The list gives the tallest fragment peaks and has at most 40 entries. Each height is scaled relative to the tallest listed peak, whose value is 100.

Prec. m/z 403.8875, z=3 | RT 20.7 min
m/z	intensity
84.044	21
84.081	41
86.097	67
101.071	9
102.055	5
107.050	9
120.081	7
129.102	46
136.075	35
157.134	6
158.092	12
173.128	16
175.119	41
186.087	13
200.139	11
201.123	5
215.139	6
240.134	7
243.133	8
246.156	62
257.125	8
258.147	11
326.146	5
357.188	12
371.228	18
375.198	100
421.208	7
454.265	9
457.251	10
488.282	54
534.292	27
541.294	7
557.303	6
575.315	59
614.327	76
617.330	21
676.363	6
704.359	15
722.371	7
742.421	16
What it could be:
- KELYTSLEAR 99%
Mods: none
Monoisotopic mass: 1208.6401 Da
Precursor mass error: +0.5 ppm
Matched intensity: 74%
Backbone bonds with an ion: 8 of 9
Protein's organism: Sordaria macrospora
Precursor neutral mass: 1208.641 Da
Order not fixed by the main ion series: K1-E2
Marked peaks:
375.198 y(3)
86.097 immonium L/I
246.156 y(2)
575.315 y(5)
488.282 y(4)
175.119 y(1)
84.081 immonium K-NH3
136.075 immonium Y
534.292 b(4)
84.044 immonium E-H2O
617.330 b(5)-H2O
371.228 b(3)
173.128 SL-CO internal
704.359 b(6)-H2O
158.092 y(1)-NH3
357.188 y(3)-H2O
258.147 b(2)
243.133 EL internal
722.371 b(6)
240.134 b(2)-H2O
557.303 y(5)-H2O
215.139 EL-CO internal
676.363 y(6)
102.055 immonium E
201.123 SL internal

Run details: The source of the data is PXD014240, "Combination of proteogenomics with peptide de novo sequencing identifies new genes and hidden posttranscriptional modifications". The sample is from Sordaria macrospora. Recorded for this sample: strain: R19027 (wild type); genotype: wild type; genome: PRJNA391581; material: mycelium; time: 7 days; medium: BMM liquid medium; method: trypsin digestion, pH 8. Protease for the digest: trypsin.